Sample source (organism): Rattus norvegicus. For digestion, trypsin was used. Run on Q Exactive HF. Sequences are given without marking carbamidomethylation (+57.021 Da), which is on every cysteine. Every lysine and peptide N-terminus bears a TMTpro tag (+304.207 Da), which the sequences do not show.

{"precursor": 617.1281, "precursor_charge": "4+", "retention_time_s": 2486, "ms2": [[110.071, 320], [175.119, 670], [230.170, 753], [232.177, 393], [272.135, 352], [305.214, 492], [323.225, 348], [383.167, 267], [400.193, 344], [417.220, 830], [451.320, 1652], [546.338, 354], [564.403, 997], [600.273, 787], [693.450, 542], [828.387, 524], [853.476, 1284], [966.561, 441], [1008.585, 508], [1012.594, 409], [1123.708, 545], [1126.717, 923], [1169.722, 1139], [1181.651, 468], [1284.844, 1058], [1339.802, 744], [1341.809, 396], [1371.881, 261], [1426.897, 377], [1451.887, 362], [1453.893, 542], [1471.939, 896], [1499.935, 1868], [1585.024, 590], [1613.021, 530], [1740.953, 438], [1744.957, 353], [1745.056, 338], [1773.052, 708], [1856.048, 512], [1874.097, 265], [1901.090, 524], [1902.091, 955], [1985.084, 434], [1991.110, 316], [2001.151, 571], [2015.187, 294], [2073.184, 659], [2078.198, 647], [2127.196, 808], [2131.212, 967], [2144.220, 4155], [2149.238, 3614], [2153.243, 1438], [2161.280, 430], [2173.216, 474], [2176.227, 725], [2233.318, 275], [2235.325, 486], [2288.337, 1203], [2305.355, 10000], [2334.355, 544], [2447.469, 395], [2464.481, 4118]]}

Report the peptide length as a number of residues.
The peptide is 10 residues long.

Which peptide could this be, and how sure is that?
KKDSQICELK
Confidence: secure, 99%
Next best: none

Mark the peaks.
1499.935 -> b5; 451.320 -> y1; 853.476 -> y4; 1284.844 -> b3; 564.403 -> y2; 1902.091 -> b8; 1471.939 -> a5; 1773.052 -> b7; 1585.024 -> a6; 693.450 -> y3; 1613.021 -> b6; 305.214 -> intact tag; 1181.651 -> y7; 966.561 -> y5; 1745.056 -> a7; 2015.187 -> b9; 1874.097 -> a8; 1371.881 -> b4

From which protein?
Mesencephalic astrocyte-derived neurotrophic factor (Manf, P0C5H9), residues 108 to 117 (other genes whose proteins hold it: 1).